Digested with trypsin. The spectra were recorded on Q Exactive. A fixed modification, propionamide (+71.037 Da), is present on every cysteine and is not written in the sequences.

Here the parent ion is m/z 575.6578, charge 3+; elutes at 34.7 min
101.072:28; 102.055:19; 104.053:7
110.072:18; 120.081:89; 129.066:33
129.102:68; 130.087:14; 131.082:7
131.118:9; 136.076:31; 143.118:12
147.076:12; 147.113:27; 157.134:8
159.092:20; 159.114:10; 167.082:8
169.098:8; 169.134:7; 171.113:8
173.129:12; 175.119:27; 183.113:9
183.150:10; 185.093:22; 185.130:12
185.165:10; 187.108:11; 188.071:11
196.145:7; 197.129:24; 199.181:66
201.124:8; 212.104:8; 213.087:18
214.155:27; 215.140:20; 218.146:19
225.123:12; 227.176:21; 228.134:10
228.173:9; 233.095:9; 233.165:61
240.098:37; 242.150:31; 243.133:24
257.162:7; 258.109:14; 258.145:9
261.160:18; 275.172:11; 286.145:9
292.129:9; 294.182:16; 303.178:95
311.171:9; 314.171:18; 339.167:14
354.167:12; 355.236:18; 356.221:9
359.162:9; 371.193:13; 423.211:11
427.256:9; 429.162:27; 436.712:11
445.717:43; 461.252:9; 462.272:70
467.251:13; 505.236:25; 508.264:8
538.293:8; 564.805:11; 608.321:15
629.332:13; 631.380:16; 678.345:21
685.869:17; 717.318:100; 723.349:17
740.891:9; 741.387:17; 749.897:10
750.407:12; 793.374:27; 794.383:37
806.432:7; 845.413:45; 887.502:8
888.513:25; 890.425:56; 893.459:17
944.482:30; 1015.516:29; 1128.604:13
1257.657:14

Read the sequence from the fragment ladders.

Converting the precursor at m/z 575.6578 (3+) to neutral mass gives 1723.952 Da.

y series read C-terminus first; origin at water plus a proton (19.018):
y1 175.119: +156.101 = R
y2 303.178: +128.059 = Q
y4 505.236: +202.058 = possibly A + M, or D + S
y6 717.318: +212.082 = possibly D + P
y7 845.413: +128.095 = K
y8 944.482: +99.069 = V
y9 1015.516: +71.034 = A
y10 1128.604: +113.088 = L/I
y11 1257.657: +129.053 = E
Last y ion to whole peptide (MH+): 467.30 = a gap of unknown composition

In the b series, reading runs from the N-terminus and begins at a proton (1.007):
b2 227.176: +226.169 = a mass that would fit L/I + L/I
b3 355.236: +128.060 = Q

The complement of y 1257.657 lies 113.07 from b 355.236: L/I

So far the sequence reads [226.169]QLELAVK[212.082][202.058]QR, with masses in place of the unread parts. Any L could be I.

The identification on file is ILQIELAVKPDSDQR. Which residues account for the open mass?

226.169 Da is IL, whose residues add up to 226.168.
212.082 Da is PD, whose residues add up to 212.080.
202.058 Da is SD, whose residues add up to 202.059.
Whole peptide: calculated 1723.947 Da, measured 1723.952.

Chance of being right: 0.99
Identified fragments: 717.318 y6; 303.178 y2; 199.181 a2; 845.413 y7; 944.482 y8; 1015.516 y9; 101.072 imm(Q); 175.119 y1; 505.236 y4; 227.176 b2; 102.055 imm(E); 355.236 b3; 314.171 int(ELA); 685.869 y12^2+; 741.387 y13-NH3^2+; 1257.657 y11; 1128.604 y10; 371.193 int(QIE); 629.332 y11^2+; 423.211 y7^2+; 564.805 y10^2+; 749.897 y13^2+; 356.221 int(IEL); 427.256 int(IELA); 359.162 y6^2+; 740.891 y13-H2O^2+; 508.264 y9^2+; 806.432 y14^2+